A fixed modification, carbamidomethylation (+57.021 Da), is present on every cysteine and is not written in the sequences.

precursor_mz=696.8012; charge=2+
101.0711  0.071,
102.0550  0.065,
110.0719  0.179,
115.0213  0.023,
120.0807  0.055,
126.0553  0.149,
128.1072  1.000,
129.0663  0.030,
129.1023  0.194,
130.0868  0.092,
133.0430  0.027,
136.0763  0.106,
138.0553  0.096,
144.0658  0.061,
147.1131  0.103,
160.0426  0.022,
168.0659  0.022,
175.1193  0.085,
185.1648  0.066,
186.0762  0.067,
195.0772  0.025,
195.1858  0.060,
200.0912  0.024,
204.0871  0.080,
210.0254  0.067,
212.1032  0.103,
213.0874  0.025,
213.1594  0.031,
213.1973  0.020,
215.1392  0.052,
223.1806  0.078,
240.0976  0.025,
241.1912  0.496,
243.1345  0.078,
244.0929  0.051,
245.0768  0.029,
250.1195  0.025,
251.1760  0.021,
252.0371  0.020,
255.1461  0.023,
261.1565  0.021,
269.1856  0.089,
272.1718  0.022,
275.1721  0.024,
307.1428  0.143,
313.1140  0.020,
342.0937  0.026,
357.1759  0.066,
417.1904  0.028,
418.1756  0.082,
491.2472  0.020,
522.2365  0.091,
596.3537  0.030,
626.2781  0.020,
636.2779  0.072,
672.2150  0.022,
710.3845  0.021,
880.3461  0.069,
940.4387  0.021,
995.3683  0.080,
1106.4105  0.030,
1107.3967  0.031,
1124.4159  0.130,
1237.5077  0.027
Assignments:
147.1131: y_1
307.1428: y_2
522.2365: y_4
636.2779: y_5
880.3461: y_7
995.3683: y_8
1124.4159: y_9
1237.5077: y_10
269.1856: b_2
129.1023: y_1-H2O
130.0868: y_1-NH3
417.1904: y_3-H2O
418.1756: y_3-NH3
1106.4105: y_9-H2O
1107.3967: y_9-NH3
251.1760: b_2-H2O
128.1072: a_1
241.1912: a_2
215.1392: int IE-CO
243.1345: int IE
244.0929: int EN
245.0768: int ED
101.0711: Q immonium
102.0550: E immonium
133.0430: C(cam) immonium
Best hit: [+42.0106]-LIEDDENSQCK - 99%
Mods: acetylation on the N-terminus; Chemical formula: C55H89N15O25S; Monoisotopic mass: 1391.5875 Da; Precursor error: +0.3 ppm; From protein: L-lactate dehydrogenase C chain (LDHC, P07864); Protein positions: 12-22; Species: Homo sapiens; Neutral mass: 1391.588 Da; Stretches of unproven order: D5-E6, S8-Q9

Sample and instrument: Sample from Homo sapiens. Recorded for this sample: material: ejaculated spermatozoa. Protein cleavage by trypsin. Note that fragmentation was by HCD.